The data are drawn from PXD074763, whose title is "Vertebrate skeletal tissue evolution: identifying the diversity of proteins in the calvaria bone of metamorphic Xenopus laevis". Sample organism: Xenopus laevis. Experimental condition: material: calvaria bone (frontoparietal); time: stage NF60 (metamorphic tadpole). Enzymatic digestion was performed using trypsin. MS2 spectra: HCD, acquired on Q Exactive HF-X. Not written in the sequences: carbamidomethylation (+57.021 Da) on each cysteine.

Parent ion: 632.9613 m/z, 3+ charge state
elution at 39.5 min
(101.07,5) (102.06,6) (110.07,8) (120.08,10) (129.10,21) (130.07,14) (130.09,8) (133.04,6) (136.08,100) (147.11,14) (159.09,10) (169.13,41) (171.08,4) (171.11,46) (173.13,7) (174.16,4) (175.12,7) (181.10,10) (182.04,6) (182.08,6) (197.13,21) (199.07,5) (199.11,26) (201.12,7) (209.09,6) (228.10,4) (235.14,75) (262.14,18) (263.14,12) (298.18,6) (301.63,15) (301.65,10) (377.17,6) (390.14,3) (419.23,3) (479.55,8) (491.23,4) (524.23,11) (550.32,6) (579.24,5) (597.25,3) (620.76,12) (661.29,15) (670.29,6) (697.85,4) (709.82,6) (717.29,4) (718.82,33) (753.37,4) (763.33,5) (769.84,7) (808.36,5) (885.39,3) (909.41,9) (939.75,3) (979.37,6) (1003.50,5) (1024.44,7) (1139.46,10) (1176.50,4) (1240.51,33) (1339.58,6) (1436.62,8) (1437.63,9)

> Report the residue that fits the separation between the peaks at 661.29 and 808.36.
The residue mass of phenylalanine (F) is 147.07, which matches the gap of 147.07.

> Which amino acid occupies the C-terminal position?
That is lysine (K).

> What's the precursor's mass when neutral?
The expression (m/z − 1.00728) × 3 evaluates to 1895.862 Da.

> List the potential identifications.
YVPTPVTDDTFHFDDK - 99%

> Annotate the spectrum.
- 110.07: immonium H
- 120.08: immonium F
- 129.10: y1-H2O
- 130.09: y1-NH3
- 136.08: immonium Y
- 147.11: y1
- 169.13: internal VP-CO
- 171.11: internal PT-CO
- 173.13: internal VT-CO
- 181.10: internal PT-H2O
- 197.13: internal VP
- 199.11: internal PT
- 201.12: internal VT
- 235.14: a2
- 262.14: y2
- 263.14: b2
- 298.18: internal VPT
- 377.17: y3
- 524.23: y4
- 620.76: y10(2+)
- 661.29: y5
- 670.29: y11(2+)
- 709.82: y12-H2O(2+)
- 718.82: y12(2+)
- 808.36: y6
- 909.41: y7
- 1024.44: y8
- 1139.46: y9
- 1240.51: y10
- 1339.58: y11
- 1436.62: y12
- 1437.63: y12 isotope

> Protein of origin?
Uncharacterized LOC100189571 precursor (alb.L, A3KMU4), residues 521 to 536.

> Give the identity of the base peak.
m/z 136.08 = immonium Y; the immonium ion of tyrosine.

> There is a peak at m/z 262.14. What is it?
You are looking at y2 at m/z 262.14, which corresponds to the last 2 residues (DK), charge 1+.

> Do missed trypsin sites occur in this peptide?
The peptide contains none.